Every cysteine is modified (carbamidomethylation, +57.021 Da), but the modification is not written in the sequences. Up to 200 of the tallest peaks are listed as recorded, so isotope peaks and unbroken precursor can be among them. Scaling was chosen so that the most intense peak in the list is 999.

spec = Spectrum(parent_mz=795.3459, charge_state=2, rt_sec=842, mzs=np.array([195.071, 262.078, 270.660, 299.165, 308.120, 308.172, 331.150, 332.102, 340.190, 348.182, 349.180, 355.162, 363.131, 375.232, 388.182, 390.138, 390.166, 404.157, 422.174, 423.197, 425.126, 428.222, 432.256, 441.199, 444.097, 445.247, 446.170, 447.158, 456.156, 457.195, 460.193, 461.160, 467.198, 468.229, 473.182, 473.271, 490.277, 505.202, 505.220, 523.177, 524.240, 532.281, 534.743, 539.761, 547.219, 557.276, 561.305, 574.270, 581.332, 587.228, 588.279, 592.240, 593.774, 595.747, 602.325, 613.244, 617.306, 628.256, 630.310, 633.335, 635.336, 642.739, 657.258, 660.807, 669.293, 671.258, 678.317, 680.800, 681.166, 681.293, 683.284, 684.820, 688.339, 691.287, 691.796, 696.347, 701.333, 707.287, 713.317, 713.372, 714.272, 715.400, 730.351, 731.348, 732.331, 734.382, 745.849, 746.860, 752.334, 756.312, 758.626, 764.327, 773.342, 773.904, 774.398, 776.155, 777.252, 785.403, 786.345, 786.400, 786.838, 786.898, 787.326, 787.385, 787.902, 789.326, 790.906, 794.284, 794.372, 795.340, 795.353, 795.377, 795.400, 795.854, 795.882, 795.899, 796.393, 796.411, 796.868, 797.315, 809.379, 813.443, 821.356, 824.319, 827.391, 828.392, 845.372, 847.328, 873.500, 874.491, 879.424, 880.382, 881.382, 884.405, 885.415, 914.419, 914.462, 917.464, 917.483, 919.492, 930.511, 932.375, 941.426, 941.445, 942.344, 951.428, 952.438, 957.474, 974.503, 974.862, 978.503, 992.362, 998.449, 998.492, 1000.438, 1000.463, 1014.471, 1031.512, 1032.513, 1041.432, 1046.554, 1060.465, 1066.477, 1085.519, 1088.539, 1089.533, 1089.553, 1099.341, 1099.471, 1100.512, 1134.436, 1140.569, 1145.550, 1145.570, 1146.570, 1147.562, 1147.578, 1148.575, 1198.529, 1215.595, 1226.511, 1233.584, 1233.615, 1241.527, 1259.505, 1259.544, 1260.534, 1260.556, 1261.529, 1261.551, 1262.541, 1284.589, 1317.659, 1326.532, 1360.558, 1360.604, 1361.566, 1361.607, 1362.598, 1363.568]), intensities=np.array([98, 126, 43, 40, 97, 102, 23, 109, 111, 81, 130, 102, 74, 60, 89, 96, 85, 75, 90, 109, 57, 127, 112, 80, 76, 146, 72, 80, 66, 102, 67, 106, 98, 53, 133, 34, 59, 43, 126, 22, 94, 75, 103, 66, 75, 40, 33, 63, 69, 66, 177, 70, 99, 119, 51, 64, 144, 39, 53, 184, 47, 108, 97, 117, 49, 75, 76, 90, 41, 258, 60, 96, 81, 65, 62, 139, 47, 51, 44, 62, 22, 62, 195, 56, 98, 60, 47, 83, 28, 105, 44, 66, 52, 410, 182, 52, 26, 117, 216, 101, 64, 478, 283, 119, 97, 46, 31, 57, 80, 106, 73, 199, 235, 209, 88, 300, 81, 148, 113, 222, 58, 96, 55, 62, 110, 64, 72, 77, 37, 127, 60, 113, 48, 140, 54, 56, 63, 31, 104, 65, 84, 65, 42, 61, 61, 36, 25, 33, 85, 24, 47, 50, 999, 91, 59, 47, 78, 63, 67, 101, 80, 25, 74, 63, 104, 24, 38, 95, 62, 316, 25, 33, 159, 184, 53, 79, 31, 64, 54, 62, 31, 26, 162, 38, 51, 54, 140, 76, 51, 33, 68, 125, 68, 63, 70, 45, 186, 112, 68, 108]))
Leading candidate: TQTCTGGGDYSLSSR (0.90)
Modified residues: only the fixed ones; Monoisotopic mass: 1588.6787 Da; Explained intensity: 15%; Backbone bonds with an ion: 7 of 14; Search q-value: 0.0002; Protein: Rho GTPase-activating protein 30 (Arhgap30, Q640N3); Precursor neutral mass: 1588.677 Da
Peak annotations: y(3) 349.180 | y(4)-NH3 445.247 | b(4)-H2O 473.182 | y(5)-NH3 532.281 | b(5) 592.240 | y(13)^2 680.800 | prec-H2O^2 786.345 | prec-NH3^2 786.838 | prec^2 795.340 | y(7)-H2O 809.379 | y(7) 827.391 | y(7) M+1 828.392 | y(8) 884.405 | y(8) M+1 885.415 | y(9) 941.426 | y(10) 998.449 | b(12) 1241.527 | y(12) 1259.544 | y(12) M+1 1260.556 | y(12) M+2 1261.551 | y(13) 1360.558

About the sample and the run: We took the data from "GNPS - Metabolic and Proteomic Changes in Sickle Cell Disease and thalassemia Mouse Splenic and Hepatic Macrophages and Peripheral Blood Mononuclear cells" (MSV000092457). Origin (species): Mus musculus. The study asks how macrophage metabolism and proteome are reprogrammed in two mouse models of beta-globin disorders: Berkeley sickle cell mice (Berk-ss) and beta-thalassemia mice (Hbbth3/+). Both are compared with background C57BL6/J mice. Spleen macrophages, liver macrophages and peripheral blood mononuclear cells were profiled by metabolomics and proteomics. Sample details: material: spleen macrophages; health: beta-thalassemia; genotype: Hbbth3/+ (heterozygous beta1/beta2 globin deletion). Digest: trypsin. What were the spectra measured on? timsTOF Pro 2.